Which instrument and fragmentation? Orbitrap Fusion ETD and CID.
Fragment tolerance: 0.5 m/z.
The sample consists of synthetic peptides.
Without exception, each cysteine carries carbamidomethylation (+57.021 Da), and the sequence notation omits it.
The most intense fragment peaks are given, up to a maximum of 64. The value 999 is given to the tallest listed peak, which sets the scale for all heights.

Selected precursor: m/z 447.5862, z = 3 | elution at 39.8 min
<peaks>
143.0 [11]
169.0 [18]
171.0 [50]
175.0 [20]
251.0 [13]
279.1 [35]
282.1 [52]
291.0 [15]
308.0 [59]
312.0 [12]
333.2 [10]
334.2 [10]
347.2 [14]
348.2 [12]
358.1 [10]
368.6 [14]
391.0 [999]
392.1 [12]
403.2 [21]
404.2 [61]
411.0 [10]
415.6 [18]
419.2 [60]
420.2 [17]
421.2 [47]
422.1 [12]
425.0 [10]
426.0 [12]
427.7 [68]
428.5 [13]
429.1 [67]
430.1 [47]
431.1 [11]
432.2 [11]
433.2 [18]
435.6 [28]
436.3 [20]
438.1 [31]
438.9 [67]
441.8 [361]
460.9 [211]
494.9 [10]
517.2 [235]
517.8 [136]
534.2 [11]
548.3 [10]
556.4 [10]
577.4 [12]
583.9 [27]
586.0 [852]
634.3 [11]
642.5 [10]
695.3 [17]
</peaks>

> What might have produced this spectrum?
1. [+42.0106]-QHLLAYLRER (probable)

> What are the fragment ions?
391.0 is y9+++ | 586.0 is y9++ | 517.2 is y8++ or b4-NH3 | 460.9 is y7++ | 308.0 is b2 | 171.0 is b1 | 421.2 is b3 | 583.9 is b9++ | 403.2 is b3-H2O | 175.0 is y1 | 422.1 is b3 iso1

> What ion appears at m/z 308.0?
The ion observed at m/z 308.0 is b2. It represents the first 2 residues (QH), charge 1+.